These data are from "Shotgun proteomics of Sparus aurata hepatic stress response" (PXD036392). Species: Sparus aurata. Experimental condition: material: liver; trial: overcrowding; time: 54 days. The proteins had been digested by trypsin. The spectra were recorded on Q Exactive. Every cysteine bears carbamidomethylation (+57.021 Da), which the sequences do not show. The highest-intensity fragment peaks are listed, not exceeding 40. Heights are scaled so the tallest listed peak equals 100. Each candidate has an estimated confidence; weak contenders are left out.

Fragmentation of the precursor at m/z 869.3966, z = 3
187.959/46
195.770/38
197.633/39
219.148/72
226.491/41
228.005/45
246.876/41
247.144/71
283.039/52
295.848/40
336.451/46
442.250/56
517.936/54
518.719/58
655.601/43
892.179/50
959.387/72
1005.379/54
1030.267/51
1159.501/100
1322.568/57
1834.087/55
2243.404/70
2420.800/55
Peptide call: VFTTATVSGGYAEYTVADDDCVHK - 60%; alternatively something unlisted - 40%
Neutral mass: 2605.168 Da
Peak labels: 219.148 a(2) | 247.144 b(2) | 959.387 y(8) | 1159.501 y(10) | 1322.568 y(11)